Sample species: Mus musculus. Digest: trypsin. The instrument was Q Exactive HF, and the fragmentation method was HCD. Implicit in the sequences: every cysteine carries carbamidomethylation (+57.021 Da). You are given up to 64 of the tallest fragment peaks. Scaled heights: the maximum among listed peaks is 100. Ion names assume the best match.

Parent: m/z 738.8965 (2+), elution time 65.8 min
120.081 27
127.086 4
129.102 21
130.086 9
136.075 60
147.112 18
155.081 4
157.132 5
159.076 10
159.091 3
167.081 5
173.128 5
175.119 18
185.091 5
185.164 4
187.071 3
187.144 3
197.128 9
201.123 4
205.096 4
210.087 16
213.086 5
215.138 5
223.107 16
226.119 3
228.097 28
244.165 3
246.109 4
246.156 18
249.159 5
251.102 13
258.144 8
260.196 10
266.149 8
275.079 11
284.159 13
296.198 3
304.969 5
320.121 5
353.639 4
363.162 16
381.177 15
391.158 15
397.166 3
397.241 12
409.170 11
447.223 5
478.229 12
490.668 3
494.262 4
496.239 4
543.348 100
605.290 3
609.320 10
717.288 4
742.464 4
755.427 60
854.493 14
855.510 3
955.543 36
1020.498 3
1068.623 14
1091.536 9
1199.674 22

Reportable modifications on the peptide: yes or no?
The answer is no.

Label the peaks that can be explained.
147.11: y1 +K
260.20: y2 +L
543.35: y5 +PSV
755.43: y7 +PD
854.49: y8 +V
955.54: y9 +T
1068.62: y10 +I
159.08: b2 +AS
246.11: b3 +S
409.17: b4 +Y
129.10: y1-H2O
130.09: y1-NH3
228.10: b3-H2O
391.16: b4-H2O
605.29: b6-H2O
381.18: a4
167.08: internal-PS-H2O
173.13: internal-TV-CO
185.09: internal-PS
187.14: internal-IT-CO
197.13: internal-VP
201.12: internal-TV
213.09: internal-PD
215.14: internal-IT
223.11: internal-SY-CO
251.10: internal-SY
266.15: internal-PSV-H2O
284.16: internal-PSV
397.24: internal-PSVL
496.24: internal-PDPSV
609.32: internal-PDPSVL
136.08: immonium Y

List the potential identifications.
ASSYITVPDPSVLK [near certain]

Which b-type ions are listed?
b2, b3 and b4.

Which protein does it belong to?
Scm polycomb group protein like 2 (Scml2, B1AVB3), residues 903 to 916.

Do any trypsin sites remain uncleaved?
Missed sites: 0.